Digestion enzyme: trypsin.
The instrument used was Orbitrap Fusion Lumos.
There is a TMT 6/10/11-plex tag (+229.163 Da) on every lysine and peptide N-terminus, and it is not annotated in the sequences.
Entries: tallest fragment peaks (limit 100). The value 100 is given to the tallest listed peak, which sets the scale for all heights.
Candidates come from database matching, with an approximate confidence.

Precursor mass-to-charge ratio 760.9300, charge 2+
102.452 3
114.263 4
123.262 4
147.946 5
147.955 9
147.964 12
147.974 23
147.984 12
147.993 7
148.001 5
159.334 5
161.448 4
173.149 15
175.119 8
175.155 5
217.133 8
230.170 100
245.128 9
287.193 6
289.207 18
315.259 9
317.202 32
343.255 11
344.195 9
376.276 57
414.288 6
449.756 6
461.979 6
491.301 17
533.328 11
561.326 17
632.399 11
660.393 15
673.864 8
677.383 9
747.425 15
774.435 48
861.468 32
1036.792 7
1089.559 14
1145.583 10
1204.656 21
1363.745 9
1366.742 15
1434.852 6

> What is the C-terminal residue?
Residue: lysine (K).

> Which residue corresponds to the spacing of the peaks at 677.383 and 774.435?
Peak-to-peak difference 97.052; matches proline (P), residue mass 97.053.

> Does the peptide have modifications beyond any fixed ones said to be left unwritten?
No modification to report.

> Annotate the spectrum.
376.276 -> y1, 491.301 -> y2, 677.383 -> y3, 774.435 -> y4, 861.468 -> y5, 1204.656 -> y8, 317.202 -> b1, 561.326 -> b3, 660.393 -> b4, 747.425 -> b5, 1145.583 -> b8, 289.207 -> a1, 533.328 -> a3, 632.399 -> a4, 217.133 -> internal PF-28, 245.128 -> internal PF, 344.195 -> internal PFV, 230.170 -> tag ion

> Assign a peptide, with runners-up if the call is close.
SPFVSPWDK
Confidence: 99%

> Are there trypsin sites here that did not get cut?
The peptide contains none.

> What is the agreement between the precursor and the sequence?
Calculated m/z 760.9293 implies an error of +0.9 ppm.

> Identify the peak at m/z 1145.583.
The ion b8 accounts for m/z 1145.583: the first 8 residues (SPFVSPWD), charge 1+.

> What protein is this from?
Putative ATP-dependent RNA helicase DHX57 (DHX57, A0A8C0TRV4), residues 1120 to 1128 (shared; other genes: 1).